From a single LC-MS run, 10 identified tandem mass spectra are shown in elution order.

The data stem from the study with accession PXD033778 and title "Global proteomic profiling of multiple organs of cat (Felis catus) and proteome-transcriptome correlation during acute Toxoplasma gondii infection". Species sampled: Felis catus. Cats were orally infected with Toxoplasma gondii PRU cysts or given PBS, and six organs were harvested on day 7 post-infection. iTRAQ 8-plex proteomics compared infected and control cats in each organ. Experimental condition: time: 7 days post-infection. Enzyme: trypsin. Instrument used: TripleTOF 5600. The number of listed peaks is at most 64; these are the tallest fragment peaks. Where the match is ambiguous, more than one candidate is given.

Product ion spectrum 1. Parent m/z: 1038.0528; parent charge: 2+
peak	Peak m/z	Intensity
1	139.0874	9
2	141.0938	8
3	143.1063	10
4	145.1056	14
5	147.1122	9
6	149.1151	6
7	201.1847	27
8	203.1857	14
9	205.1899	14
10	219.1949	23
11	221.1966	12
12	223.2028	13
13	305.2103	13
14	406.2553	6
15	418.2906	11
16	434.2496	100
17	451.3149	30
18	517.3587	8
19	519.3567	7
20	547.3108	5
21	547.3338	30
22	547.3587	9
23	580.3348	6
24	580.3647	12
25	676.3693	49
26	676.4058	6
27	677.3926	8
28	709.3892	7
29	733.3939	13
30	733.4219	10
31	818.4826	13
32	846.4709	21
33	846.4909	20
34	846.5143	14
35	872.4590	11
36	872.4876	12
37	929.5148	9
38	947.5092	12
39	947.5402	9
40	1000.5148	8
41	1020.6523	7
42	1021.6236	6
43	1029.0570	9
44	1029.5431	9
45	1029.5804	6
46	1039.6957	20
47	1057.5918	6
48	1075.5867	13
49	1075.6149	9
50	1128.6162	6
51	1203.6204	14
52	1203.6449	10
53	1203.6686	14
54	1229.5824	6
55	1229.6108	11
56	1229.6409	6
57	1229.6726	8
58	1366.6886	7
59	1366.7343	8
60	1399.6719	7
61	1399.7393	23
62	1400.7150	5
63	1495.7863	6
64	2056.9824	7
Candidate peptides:
#1 [iTRAQ8plex]-EIEGLTQQYEEK[iTRAQ8plex] (confidence 0.99)
Chemical formula: C77[13C]14H147N21[15N]2O31
Calculated monoisotopic mass: 2074.1044 Da
Stretches of unproven order: none
Assigned peaks:
451.31	y1
580.36	y2
709.39	y3
872.46	y4
1000.51	y5
1229.64	y7
1399.74	y9
434.25	b1
547.33	b2
676.37	b3
733.39	b4
846.49	b5
947.54	b6
1075.59	b7
1203.64	b8
1366.73	b9
1495.79	b10
929.51	b6-H2O
1057.59	b7-H2O
406.26	a1
818.48	a5
1029.06	p-H2O++
1029.54	p-NH3++
305.21	whole tag

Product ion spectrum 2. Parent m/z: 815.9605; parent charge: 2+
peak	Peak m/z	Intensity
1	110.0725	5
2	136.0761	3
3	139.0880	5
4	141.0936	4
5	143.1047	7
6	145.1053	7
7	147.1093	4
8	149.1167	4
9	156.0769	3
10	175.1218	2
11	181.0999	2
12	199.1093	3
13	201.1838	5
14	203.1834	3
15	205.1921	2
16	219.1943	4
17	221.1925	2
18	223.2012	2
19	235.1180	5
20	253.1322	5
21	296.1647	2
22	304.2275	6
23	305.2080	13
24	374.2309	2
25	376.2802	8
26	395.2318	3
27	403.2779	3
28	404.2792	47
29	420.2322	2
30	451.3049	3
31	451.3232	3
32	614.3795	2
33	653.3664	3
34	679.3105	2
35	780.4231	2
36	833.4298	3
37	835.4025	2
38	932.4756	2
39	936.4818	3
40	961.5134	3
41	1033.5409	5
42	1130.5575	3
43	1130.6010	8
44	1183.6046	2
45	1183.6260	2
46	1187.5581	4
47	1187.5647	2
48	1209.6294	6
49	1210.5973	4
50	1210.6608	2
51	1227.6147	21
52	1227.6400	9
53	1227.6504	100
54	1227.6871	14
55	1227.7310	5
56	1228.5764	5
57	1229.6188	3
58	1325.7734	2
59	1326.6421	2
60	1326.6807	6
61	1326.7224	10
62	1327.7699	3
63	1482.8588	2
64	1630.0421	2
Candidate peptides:
#1 [iTRAQ8plex]-VPPTVTNAVSWR (confidence 0.90)
Chemical formula: C67[13C]7H119N20[15N]O20
Calculated monoisotopic mass: 1629.9145 Da
Stretches of unproven order: T4-V5, T6-W11
Assigned peaks:
175.12	y1
833.43	y7
1033.54	y9
1130.60	y10
1227.65	y11
404.28	b1
1209.63	y11-H2O
376.28	a1
199.11	int. PT
395.23	int. PPTV

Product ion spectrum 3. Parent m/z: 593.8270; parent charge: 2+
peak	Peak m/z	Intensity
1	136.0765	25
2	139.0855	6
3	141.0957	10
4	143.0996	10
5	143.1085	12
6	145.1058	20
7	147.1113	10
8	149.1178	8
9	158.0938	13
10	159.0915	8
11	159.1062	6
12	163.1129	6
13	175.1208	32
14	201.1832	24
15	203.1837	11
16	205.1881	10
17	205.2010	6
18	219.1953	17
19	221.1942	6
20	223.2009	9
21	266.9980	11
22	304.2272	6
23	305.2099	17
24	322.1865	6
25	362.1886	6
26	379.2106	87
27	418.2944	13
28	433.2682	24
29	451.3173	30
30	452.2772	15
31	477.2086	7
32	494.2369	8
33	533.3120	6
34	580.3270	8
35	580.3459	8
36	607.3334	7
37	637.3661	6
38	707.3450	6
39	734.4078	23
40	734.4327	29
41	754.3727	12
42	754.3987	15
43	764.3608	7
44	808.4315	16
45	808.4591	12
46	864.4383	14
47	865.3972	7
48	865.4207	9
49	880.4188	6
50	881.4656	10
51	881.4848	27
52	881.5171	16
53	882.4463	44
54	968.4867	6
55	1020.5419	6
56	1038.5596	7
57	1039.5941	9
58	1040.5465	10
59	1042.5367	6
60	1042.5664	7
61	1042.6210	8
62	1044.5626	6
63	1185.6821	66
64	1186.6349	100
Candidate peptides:
#1 [iTRAQ8plex]-QFLDFGR (confidence 0.98)
Chemical formula: C48[13C]7H83N14[15N]O14
Calculated monoisotopic mass: 1185.6449 Da
Stretches of unproven order: F5-G6
Assigned peaks:
175.12	y1
379.21	y3
494.24	y4
607.33	y5
754.40	y6
433.27	b1
580.35	b2
808.46	b4
158.09	y1-NH3
362.19	y3-NH3
477.21	y4-NH3

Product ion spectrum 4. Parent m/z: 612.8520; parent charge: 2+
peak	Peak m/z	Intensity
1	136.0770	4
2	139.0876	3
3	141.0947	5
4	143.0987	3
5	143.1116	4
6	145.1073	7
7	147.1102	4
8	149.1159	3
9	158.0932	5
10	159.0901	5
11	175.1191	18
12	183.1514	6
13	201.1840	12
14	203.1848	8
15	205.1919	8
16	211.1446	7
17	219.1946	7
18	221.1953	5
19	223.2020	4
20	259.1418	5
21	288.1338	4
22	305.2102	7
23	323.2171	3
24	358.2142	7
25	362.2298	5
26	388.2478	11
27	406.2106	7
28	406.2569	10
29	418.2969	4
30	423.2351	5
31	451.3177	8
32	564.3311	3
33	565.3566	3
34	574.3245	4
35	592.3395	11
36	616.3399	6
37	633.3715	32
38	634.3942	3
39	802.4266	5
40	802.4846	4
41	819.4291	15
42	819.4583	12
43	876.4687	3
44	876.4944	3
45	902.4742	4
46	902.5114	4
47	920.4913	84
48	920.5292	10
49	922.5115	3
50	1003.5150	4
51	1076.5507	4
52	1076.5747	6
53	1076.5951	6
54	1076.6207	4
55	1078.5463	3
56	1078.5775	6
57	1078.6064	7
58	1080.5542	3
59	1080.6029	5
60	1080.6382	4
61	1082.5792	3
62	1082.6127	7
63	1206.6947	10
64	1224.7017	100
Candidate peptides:
#1 [iTRAQ8plex]-TWPIFTR (confidence 0.95)
Chemical formula: C52[13C]7H89N14[15N]O13
Calculated monoisotopic mass: 1223.6969 Da
Stretches of unproven order: P3-I4, F5-T6
Assigned peaks:
175.12	y1
423.24	y3
633.37	y5
819.46	y6
406.26	b1
592.34	b2
158.09	y1-NH3
259.14	y2-NH3
406.21	y3-NH3
616.34	y5-NH3
802.43	y6-NH3
574.32	b2-H2O
1224.70	p
358.21	int. PIF
159.09	W immonium
305.21	whole tag

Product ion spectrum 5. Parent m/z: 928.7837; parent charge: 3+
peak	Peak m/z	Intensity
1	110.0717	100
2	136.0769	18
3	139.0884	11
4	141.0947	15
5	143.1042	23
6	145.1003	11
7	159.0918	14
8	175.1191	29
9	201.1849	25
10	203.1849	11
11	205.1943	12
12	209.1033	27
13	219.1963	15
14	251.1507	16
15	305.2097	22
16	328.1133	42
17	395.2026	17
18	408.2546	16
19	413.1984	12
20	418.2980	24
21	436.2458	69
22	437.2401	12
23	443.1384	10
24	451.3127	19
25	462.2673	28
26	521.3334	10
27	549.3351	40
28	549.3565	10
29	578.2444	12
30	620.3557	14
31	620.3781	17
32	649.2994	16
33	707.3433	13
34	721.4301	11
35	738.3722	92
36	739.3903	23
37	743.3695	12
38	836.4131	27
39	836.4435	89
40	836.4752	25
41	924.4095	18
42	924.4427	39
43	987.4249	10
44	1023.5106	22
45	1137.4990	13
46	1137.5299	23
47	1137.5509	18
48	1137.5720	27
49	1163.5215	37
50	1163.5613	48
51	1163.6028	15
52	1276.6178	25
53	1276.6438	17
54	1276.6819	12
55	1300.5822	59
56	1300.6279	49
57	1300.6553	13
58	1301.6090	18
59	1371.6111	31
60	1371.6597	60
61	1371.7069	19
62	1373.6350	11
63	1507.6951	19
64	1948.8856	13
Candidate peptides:
#1 [iTRAQ8plex]-MIATDPDDIHAYNVADFESLSR (confidence 0.99)
Chemical formula: C114[13C]7H186N31[15N]O41S
Calculated monoisotopic mass: 2783.3379 Da
Stretches of unproven order: P6-D8, A15-D16, F17-E18, S19-S21
Assigned peaks:
175.12	y1
462.27	y4
738.37	y6
924.44	y8
1023.51	y9
1137.55	y10
1300.63	y11
1371.66	y12
1948.89	y17
436.25	b1
549.34	b2
620.38	b3
721.43	b4
836.44	b5
1163.56	b8
1276.64	b9
707.34	b10++
408.25	a1
521.33	a2
209.10	int. HA
251.15	int. IH
328.11	int. DPD
443.14	int. DPDD
110.07	H immonium
136.08	Y immonium

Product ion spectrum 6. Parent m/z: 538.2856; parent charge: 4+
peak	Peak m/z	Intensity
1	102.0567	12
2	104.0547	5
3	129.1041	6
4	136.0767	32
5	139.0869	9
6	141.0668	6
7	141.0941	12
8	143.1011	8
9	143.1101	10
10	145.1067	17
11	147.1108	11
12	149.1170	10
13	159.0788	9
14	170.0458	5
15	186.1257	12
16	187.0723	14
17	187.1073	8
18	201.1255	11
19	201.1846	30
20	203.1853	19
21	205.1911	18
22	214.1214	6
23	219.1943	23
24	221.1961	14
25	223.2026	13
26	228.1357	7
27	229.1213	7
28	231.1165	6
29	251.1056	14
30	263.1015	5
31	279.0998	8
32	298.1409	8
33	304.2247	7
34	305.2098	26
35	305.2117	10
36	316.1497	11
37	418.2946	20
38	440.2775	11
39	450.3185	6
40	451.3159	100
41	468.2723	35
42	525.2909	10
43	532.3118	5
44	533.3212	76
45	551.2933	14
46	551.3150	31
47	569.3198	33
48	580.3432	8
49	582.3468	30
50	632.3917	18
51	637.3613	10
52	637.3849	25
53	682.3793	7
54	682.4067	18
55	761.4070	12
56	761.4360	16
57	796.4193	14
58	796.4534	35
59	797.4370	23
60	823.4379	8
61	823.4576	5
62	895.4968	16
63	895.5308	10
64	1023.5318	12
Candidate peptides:
#1 [iTRAQ8plex]-IDVEFDYDGPLMK[iTRAQ8plex] (confidence 0.99)
Chemical formula: C84[13C]14H152N20[15N]2O29S
Calculated monoisotopic mass: 2149.1227 Da
Stretches of unproven order: F5-D6, Y7-M12
Assigned peaks:
451.32	y1
418.29	b1
533.32	b2
632.39	b3
761.44	b4
1023.53	b6
104.05	M immonium
136.08	Y immonium
305.21	whole tag

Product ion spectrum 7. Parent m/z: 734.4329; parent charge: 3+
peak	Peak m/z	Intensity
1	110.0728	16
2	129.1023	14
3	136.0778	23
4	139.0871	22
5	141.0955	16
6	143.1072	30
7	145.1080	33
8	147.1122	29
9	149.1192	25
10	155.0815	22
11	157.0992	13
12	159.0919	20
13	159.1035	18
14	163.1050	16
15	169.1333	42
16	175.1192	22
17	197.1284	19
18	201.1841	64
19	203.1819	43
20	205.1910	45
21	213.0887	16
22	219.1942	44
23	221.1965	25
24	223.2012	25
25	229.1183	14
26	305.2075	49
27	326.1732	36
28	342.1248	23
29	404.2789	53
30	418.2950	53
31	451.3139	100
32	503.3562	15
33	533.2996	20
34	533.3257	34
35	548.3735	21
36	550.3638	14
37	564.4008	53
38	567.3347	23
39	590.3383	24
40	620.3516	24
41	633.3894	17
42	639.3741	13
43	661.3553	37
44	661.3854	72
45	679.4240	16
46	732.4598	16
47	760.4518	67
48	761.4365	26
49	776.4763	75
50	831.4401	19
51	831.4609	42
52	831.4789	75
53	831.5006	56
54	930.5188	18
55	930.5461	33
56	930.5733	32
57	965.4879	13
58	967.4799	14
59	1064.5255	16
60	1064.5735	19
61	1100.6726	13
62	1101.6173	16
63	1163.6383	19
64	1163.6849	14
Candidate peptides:
#1 [iTRAQ8plex]-LDGAVAVLGPVEPDLK[iTRAQ8plex] (confidence 0.99)
Chemical formula: C86[13C]14H169N23[15N]2O29
Calculated monoisotopic mass: 2200.2928 Da
Stretches of unproven order: L8-G9, P10-E12
Assigned peaks:
451.31	y1
564.40	y2
679.42	y3
776.48	y4
418.30	b1
533.33	b2
590.34	b3
661.39	b4
760.45	b5
831.48	b6
930.55	b7
1100.67	b9
342.12	int. EPD

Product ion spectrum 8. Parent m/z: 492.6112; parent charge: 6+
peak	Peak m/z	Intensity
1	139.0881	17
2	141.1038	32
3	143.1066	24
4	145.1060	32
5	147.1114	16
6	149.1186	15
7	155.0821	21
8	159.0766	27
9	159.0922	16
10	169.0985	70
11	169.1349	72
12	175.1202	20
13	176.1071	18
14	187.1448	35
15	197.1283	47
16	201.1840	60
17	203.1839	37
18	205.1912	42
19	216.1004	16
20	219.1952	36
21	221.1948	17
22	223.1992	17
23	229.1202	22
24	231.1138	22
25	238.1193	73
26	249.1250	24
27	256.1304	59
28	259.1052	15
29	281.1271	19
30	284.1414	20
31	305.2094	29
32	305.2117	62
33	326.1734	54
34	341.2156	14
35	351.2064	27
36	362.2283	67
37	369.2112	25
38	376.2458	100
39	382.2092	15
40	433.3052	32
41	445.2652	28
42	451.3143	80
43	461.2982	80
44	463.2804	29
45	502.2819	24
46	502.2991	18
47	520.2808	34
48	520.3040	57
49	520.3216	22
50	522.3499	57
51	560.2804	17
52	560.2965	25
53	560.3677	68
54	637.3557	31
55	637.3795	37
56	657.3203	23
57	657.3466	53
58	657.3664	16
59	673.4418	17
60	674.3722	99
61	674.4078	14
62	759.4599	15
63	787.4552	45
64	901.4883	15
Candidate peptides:
#1 [iTRAQ8plex]-ASGPGLNTTGVPASLPVEFTIDAK[iTRAQ8plex] (confidence 0.90)
Chemical formula: C118[13C]14H216N32[15N]2O41
Calculated monoisotopic mass: 2949.6273 Da
Stretches of unproven order: P4-G5, T8-I21
Assigned peaks:
451.31	y1
522.35	y2
637.38	y3
376.25	b1
463.28	b2
520.30	b3
674.37	b5
787.46	b6
901.49	b7
433.31	y1-H2O
445.27	b2-H2O
502.28	b3-H2O
759.46	a6
369.21	int. PASL
305.21	whole tag

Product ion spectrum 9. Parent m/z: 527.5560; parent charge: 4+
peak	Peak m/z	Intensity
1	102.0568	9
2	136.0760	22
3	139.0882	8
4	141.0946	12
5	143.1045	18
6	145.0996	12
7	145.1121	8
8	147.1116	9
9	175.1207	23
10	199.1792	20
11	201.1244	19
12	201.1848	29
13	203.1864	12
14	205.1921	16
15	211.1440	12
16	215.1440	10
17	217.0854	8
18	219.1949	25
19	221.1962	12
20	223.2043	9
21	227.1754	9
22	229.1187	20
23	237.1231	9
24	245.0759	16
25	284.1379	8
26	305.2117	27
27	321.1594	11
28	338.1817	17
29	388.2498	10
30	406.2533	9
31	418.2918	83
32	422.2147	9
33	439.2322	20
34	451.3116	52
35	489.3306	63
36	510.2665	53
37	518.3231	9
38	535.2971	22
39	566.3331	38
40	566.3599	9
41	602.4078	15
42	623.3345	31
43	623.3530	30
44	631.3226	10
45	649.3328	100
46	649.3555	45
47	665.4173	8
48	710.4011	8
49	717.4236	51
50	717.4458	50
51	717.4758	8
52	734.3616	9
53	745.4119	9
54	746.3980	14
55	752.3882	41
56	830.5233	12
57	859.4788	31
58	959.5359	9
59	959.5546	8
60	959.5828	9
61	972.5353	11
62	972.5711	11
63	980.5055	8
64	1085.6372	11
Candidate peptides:
#1 [iTRAQ8plex]-TENPLILIDEVDK[iTRAQ8plex] (confidence 0.99)
Chemical formula: C80[13C]14H159N21[15N]2O30
Calculated monoisotopic mass: 2106.2034 Da
Stretches of unproven order: I8-E10, V11-D12
Assigned peaks:
451.31	y1
665.42	y3
406.25	b1
535.30	b2
649.36	b3
746.40	b4
859.48	b5
972.57	b6
1085.64	b7
305.21	whole tag

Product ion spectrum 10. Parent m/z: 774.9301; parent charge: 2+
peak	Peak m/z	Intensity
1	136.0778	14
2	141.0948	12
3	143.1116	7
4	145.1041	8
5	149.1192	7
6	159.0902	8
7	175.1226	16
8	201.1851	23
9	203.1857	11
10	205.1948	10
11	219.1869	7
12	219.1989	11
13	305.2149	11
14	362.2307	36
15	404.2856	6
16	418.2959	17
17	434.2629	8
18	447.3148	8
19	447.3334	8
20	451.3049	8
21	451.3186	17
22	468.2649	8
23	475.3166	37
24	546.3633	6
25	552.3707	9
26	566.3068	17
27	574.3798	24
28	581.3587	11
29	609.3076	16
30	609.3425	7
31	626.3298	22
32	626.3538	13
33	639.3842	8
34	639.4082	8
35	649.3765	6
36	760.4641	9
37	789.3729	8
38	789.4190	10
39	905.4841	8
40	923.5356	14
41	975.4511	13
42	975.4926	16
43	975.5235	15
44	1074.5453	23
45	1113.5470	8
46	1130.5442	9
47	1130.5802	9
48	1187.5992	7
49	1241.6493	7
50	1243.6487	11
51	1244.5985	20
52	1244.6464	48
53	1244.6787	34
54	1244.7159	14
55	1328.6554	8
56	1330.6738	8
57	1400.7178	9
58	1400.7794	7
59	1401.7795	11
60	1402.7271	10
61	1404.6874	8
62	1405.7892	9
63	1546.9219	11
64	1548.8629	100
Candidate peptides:
#1 [iTRAQ8plex]-GIVWYPPWAR (confidence 0.99)
Chemical formula: C70[13C]7H109N18[15N]O15
Calculated monoisotopic mass: 1547.8556 Da
Stretches of unproven order: P6-R10
Assigned peaks:
626.33	y5
789.42	y6
975.49	y7
1074.55	y8
362.23	b1
475.32	b2
574.38	b3
760.46	b4
923.54	b5
609.31	y5-NH3
447.31	a2
1548.86	p
136.08	Y immonium
159.09	W immonium